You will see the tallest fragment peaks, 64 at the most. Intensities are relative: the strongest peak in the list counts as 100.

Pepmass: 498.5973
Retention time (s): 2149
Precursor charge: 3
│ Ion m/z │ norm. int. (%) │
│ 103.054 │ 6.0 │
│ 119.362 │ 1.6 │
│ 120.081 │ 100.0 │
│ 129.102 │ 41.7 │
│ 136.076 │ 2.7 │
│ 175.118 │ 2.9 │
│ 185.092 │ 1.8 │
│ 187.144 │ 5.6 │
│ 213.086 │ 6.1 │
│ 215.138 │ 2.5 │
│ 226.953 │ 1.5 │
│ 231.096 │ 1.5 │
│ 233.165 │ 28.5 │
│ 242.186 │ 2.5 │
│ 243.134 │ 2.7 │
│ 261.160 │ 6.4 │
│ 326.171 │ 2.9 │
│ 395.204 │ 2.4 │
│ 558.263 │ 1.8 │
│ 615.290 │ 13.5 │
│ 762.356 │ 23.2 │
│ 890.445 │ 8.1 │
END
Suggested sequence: FLETLKFGYGYR (prob. 0.99)
Elemental formula: C73H104N16O18
Error: -0.9 ppm
Explained intensity: 79%
Order taken from the database: F1-L2, E3-L5, G10-Y11
Ions assigned: y1 +R = 175.12, y3 +GY = 395.20, y4 +Y = 558.26, y5 +G = 615.29, y6 +F = 762.36, y7 +K = 890.45, b2 +FL = 261.16, a2 = 233.17, int(TL-CO) = 187.14, int(ET-H2O) = 213.09, int(TL) = 215.14, int(ET) = 231.10, int(LK) = 242.19, int(LE) = 243.13, imm. F = 120.08, imm. Y = 136.08

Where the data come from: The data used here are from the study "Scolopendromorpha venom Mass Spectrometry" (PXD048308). Sample conditions: organism: Hemiscolopendra marginata; material: whole venom; extract: tryptic digest with spiked E. coli protein standards. For digestion, trypsin was used. MS used: Q Exactive HF.